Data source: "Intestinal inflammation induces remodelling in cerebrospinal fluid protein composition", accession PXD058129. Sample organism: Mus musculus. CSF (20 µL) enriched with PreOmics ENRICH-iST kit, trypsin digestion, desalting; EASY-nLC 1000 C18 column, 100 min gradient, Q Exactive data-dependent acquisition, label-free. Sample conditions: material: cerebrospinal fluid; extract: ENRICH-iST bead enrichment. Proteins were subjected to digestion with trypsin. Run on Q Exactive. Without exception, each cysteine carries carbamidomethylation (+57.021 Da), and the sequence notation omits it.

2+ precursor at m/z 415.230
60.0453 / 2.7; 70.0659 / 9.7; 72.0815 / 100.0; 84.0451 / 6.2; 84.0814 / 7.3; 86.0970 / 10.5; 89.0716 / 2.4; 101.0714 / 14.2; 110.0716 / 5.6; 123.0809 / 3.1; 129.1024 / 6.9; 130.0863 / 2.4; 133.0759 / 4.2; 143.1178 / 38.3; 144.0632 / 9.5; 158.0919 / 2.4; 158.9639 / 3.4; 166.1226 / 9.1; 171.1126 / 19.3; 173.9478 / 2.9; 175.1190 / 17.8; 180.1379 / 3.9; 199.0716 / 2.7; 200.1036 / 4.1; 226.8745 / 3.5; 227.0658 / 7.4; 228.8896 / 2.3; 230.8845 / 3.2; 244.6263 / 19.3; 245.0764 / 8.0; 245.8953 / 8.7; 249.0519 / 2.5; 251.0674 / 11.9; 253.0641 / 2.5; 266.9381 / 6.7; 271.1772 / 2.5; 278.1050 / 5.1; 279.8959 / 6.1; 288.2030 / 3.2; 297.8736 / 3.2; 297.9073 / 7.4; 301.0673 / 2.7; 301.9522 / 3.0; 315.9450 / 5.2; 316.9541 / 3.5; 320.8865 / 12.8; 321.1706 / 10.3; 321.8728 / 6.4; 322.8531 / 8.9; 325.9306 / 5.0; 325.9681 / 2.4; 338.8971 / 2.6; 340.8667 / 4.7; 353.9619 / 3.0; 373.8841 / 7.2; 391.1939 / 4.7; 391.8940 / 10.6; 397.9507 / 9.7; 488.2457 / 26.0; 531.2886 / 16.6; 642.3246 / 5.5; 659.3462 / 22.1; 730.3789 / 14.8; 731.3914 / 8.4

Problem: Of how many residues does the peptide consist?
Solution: The peptide has 7 residues.

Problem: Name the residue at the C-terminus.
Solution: Arginine, written R.

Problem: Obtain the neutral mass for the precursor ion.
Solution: It is 828.445 Da, since (m/z − 1.00728) × 2 gives that value.

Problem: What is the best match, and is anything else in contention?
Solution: VAQDQLR
Match confidence: fairly confident
Other candidates: none close

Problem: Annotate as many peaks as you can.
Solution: 72.0815 = imm(V), 84.0451 = imm(Q-NH3), 86.0970 = imm(L/I), 101.0714 = imm(Q), 143.1178 = a2, 158.0919 = y1-NH3, 171.1126 = b2, 175.1190 = y1, 200.1036 = internal AQ, 271.1772 = a3, 288.2030 = y2, 321.1706 = y5-H2O++, 531.2886 = y4, 642.3246 = y5-NH3, 659.3462 = y5, 730.3789 = y6

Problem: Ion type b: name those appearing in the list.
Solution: b2.

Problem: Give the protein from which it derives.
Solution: Mannosyl-oligosaccharide 1,2-alpha-mannosidase IA (Man1a1, P45700), residues 159 to 165; it is shared, with other genes numbering 1.

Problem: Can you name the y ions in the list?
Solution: y1, y2, y4, y5 and y6.

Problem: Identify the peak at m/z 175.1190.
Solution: Peak m/z 175.1190 -> y1: the last residue (R), charge 1+.